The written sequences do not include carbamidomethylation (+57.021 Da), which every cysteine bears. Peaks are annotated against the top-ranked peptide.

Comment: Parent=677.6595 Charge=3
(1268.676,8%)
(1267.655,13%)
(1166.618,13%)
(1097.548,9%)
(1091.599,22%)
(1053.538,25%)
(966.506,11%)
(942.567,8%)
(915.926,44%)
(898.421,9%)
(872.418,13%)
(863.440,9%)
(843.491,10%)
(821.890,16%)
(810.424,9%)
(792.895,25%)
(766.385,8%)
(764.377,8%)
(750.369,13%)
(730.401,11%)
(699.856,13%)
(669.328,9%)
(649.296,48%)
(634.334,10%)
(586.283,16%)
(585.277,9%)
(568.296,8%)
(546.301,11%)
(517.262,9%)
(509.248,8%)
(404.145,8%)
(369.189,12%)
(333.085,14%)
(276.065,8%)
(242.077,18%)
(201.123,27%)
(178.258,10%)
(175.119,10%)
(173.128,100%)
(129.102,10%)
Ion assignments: 175.119 = y1, 509.248 = y4, 766.385 = y6, 966.506 = y8, 1053.538 = y9, 1166.618 = y10, 1267.655 = y11, 634.334 = y11^2+, 699.856 = y12^2+, 764.377 = y13^2+, 821.890 = y14^2+, 872.418 = y15^2+, 915.926 = y16^2+, 201.123 = b2, 173.128 = a2
Top candidate: SLSTDEMTLSSLKENGYR
Chance of being right: 99%
Formula: C84H139N23O33S | Error: -2.9 ppm | Backbone bonds with an ion: 12 of 17
Another precursor seems to contribute: KISSVQSIVPALEIANAHR/3 at m/z 678.39, with 568.296 = y5, 810.424 = y7, 843.491 = b8, 942.567 = b9, 1091.599 = y10

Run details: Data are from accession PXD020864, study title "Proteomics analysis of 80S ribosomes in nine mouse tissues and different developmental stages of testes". In terms of species, the sample is from Mus musculus. Experimental condition: material: liver; time: adult; extract: 80S ribosome (monosome) proteins. Enzyme: trypsin. Instrument = Orbitrap Fusion Lumos; fragmentation = HCD.